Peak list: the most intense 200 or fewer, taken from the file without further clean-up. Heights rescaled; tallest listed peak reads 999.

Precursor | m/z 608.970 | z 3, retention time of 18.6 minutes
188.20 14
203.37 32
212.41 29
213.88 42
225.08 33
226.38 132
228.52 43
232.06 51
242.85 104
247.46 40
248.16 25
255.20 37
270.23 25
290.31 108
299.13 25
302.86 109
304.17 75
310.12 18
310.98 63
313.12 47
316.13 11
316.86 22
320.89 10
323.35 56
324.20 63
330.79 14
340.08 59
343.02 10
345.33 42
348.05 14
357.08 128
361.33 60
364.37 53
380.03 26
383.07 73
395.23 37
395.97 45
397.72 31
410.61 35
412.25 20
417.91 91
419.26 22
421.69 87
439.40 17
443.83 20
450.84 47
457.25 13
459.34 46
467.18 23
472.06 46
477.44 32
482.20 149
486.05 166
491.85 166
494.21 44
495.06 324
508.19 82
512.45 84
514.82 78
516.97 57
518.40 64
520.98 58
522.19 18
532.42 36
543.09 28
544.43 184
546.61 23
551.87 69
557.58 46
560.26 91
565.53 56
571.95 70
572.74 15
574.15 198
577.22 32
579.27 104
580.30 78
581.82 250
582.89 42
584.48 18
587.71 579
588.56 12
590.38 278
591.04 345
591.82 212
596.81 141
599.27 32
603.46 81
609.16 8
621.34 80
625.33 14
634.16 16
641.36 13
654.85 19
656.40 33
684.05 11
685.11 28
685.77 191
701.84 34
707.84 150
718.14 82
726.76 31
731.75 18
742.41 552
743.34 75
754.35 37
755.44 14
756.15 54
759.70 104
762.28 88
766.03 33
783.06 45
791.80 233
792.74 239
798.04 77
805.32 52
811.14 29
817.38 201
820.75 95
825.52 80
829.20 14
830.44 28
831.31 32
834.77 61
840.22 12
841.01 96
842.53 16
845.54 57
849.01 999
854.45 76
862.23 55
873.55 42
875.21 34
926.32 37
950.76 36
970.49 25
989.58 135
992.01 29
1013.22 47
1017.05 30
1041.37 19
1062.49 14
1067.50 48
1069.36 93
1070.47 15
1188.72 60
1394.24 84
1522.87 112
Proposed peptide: KNVLEYDEVM(+15.99)REQR (very high)
Elemental formula: C76H125N23O27S
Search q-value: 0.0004
Protein match: Protein translocase subunit SecA (secA, A0A2T5IMH3)
Taxon: Trichococcus patagoniensis
Measured neutral mass: 1823.888 Da
Residues whose order the peaks leave open: Y6-D7, V9-E12, Q13-R14
Peaks accounted for:
- 417.91: y6++
- 482.20: y7++
- 621.34: y9++
- 685.77: y10++
- 742.41: y11++
- 791.80: y12++
- 849.01: y13++
- 1522.87: b12
- 762.28: b12++
- 324.20: b3-H2O

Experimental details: Biological source: Trichococcus patagoniensis. Sample conditions: strain: DSM 18806T; material: cells; treatment: growth at 0 °C; extract: French press lysate, in-gel tryptic digest; fraction: gel slice b. The enzyme used for digestion was trypsin. Peptides were fragmented with CID and the spectra were recorded on LTQ Orbitrap. Fragment m/z values are accurate only to about 0.5.